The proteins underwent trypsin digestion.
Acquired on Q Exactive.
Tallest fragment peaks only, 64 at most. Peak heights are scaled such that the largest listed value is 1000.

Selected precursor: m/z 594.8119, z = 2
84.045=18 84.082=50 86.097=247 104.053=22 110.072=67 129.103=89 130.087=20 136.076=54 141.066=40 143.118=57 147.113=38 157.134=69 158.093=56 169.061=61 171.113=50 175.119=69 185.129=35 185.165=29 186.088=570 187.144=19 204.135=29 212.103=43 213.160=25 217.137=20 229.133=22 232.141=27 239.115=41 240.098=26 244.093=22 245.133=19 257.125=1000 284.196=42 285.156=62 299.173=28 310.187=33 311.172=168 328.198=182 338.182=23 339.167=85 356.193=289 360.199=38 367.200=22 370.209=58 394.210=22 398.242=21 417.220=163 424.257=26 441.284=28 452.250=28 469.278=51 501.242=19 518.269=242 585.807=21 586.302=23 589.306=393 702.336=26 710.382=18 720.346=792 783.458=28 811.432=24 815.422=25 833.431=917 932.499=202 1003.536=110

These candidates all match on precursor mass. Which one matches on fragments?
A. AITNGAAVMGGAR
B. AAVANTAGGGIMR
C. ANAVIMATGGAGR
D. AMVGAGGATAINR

Which one? C, ANAVIMATGGAGR.

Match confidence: confident, 99%
Marked peaks:
| m/z | ion |
|---|---|
| 86.097 | imm. L/I |
| 104.053 | imm. M |
| 143.118 | internal AV-CO |
| 158.093 | a2 |
| 169.061 | b2-NH3 |
| 171.113 | internal AV |
| 175.119 | y1 |
| 185.165 | internal VI-CO |
| 186.088 | b2 |
| 213.160 | internal VI |
| 217.137 | internal IM-CO |
| 232.141 | y2 |
| 239.115 | b3-H2O |
| 240.098 | b3-NH3 |
| 245.133 | internal IM |
| 257.125 | b3 |
| 284.196 | internal AVI |
| 285.156 | internal NAV |
| 328.198 | a4 |
| 338.182 | b4-H2O |
| 339.167 | b4-NH3 |
| 356.193 | b4 |
| 360.199 | y4 |
| 398.242 | internal NAVI |
| 417.220 | y5 |
| 441.284 | a5 |
| 452.250 | b5-NH3 |
| 469.278 | b5 |
| 501.242 | y6-NH3 |
| 518.269 | y6 |
| 585.807 | precursor-H2O 2+ |
| 586.302 | precursor-NH3 2+ |
| 589.306 | y7 |
| 702.336 | y8-H2O |
| 720.346 | y8 |
| 815.422 | y9-H2O |
| 833.431 | y9 |
| 932.499 | y10 |
| 1003.536 | y11 |